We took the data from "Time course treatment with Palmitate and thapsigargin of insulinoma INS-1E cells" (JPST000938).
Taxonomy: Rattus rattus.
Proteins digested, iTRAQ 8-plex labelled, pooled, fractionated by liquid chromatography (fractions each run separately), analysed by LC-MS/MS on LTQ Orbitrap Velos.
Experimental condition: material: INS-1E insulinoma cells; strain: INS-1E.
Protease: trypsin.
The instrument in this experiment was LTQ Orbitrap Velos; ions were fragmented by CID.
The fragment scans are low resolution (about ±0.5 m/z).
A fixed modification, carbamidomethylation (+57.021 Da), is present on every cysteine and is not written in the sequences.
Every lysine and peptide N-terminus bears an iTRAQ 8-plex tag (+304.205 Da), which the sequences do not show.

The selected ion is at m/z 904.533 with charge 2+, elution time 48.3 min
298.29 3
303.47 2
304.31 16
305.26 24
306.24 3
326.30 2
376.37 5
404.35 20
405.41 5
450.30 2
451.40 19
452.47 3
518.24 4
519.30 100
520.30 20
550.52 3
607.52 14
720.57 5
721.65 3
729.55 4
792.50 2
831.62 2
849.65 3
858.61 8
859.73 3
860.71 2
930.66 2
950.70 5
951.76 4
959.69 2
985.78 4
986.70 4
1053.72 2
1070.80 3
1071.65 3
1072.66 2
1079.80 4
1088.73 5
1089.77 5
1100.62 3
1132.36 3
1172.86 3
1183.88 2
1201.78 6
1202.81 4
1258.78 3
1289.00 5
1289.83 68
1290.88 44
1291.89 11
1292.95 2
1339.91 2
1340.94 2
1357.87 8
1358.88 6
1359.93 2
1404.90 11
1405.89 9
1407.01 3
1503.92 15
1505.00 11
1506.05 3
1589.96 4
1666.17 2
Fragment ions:
y1	451.40
y2	550.52
y3	607.52
y4	720.57
y5	849.65
y6	950.70
y7	1079.80
y9	1289.83
y10	1404.90
b1	404.35
b2	519.30
b4	729.55
b5	858.61
b6	959.69
b7	1088.73
b8	1201.78
b9	1258.78
b10	1357.87
y5-H2O	831.62
b7-H2O	1070.80
b7-NH3	1071.65
b8-H2O	1183.88
b10-H2O	1339.91
a1	376.37
b1+i	405.41
y1+i	452.47
b2+i	520.30
b5+i	859.73
y6+i	951.76
b7-NH3+i	1072.66
b8+i	1202.81
y9+i	1290.88
b10+i	1358.88
y10+i	1405.89
Proposed peptide: VDPLETEIGVK (99%)
Modified residues: only the fixed ones
Molecular formula: C67[13C]14H138N18[15N]2O25
Calculated monoisotopic mass: 1807.0552 Da
Intensity explained: 73%
Protein: Ubiquitin-protein ligase E3A (Ube3a, A0ABK0L068)
Precursor neutral mass: 1807.051 Da
Order not shown by the fragments: P3-L4